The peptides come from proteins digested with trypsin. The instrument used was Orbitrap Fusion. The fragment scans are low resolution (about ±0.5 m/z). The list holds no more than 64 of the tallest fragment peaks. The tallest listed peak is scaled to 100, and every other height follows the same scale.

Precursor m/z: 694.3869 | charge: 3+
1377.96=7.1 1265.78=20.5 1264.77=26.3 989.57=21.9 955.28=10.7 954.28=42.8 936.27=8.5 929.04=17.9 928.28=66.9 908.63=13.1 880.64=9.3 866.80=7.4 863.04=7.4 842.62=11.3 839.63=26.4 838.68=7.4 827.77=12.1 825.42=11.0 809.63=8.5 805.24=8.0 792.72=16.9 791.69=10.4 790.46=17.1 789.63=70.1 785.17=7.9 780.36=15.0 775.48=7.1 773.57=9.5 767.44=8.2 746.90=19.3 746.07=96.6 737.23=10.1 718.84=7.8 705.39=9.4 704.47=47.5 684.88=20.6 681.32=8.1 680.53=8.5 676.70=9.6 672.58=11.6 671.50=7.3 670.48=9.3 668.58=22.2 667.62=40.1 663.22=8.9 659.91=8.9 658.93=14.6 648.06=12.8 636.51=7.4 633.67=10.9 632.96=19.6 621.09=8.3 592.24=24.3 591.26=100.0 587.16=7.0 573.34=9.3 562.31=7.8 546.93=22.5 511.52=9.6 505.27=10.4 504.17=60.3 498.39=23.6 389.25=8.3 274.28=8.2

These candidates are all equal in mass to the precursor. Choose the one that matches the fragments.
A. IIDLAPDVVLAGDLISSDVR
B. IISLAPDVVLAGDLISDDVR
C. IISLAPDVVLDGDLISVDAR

Best fit: B

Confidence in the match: confident
Assignments:
  274.28 y2
  389.25 y3
  498.39 b5
  504.17 y4
  505.27 y4 isotope
  511.52 b10²⁺
  546.93 b11²⁺
  573.34 y5-H2O
  591.26 y5
  592.24 y5 isotope
  632.96 b13²⁺
  680.53 b14-H2O²⁺
  704.47 y6
  705.39 y6 isotope
  737.23 b15-H2O²⁺
  746.07 b15²⁺
  789.63 b16²⁺
  792.72 y15²⁺
  809.63 b8
  880.64 a9
  908.63 b9
  928.28 y18²⁺
  954.28 b19²⁺
  989.57 y9
  1264.77 b13
  1265.78 b13 isotope
  1377.96 b14